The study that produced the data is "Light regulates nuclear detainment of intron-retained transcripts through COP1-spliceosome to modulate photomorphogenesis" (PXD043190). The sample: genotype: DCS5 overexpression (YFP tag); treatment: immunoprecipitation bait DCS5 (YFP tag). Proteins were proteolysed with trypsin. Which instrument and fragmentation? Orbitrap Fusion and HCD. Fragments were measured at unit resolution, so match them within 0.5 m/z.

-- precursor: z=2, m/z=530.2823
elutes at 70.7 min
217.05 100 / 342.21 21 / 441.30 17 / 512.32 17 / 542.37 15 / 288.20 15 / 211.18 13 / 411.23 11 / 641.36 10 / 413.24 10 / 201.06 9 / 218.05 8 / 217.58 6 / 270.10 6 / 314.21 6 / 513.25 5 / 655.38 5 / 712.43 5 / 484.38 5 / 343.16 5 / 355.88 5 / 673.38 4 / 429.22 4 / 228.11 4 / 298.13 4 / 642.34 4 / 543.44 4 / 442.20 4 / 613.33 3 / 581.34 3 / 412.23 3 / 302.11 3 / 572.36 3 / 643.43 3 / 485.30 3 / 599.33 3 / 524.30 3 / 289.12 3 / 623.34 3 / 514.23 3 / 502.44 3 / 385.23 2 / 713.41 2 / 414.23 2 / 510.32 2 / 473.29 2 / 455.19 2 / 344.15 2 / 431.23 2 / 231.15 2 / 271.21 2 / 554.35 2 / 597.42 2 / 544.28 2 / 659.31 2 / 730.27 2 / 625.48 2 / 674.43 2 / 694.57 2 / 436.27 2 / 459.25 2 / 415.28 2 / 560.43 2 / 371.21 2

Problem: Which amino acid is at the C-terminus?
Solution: Threonine (T)

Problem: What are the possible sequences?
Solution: ISMPIMVAPT
Confidence: secure

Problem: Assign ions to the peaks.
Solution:
y2: 217.05
b5: 542.37
y3: 288.20
b4-H2O: 411.23
b2: 201.06
b3-H2O: 314.21
b6-H2O: 655.38
b6: 673.38
b4: 429.22
b5 iso1: 543.44
y6-H2O: 613.33
b5-H2O: 524.30
b6 iso1: 674.43

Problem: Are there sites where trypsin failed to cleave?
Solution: The peptide contains none.

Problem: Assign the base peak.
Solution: m/z 217.05, ion y2, the last 2 residues (PT), charge 1+.